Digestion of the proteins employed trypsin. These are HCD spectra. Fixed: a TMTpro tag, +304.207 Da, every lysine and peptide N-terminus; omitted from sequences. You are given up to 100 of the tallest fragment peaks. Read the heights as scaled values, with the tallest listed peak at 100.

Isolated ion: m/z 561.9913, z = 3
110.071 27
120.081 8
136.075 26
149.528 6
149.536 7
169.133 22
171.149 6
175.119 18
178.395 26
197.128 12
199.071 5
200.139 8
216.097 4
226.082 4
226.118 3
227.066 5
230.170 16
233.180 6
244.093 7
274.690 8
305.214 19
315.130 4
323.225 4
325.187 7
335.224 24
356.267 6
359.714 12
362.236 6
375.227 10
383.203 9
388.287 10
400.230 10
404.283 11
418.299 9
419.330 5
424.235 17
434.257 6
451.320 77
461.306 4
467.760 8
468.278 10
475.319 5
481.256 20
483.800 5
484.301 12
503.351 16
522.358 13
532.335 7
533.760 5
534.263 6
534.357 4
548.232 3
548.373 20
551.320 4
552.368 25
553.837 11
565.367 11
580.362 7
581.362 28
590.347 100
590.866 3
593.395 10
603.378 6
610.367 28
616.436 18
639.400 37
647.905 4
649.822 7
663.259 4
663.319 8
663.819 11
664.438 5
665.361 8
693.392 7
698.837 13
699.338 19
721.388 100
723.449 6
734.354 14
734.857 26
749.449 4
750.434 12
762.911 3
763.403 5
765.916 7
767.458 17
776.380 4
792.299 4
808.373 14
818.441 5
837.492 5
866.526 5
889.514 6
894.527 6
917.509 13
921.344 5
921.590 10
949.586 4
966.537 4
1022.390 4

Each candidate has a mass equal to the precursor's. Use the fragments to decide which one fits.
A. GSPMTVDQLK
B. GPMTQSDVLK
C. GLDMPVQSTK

Candidate C, GLDMPVQSTK. Series b and y, matched ions: 2 for A, 2 for B and 11 for C.

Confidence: high, 99%
Annotation: 305.214 (intact tag) | 325.187 (PVQ internal) | 362.236 (b1+) | 375.227 (y4-H2O++) | 451.320 (y1+) | 475.319 (b2+) | 534.357 (y2-H2O+) | 552.368 (y2+) | 590.347 (b3+) | 639.400 (y3+) | 693.392 (a4+) | 721.388 (b4+) | 749.449 (y4-H2O+) | 750.434 (y4-NH3+) | 767.458 (y4+) | 818.441 (b5+) | 866.526 (y5+) | 889.514 (a6+) | 917.509 (b6+)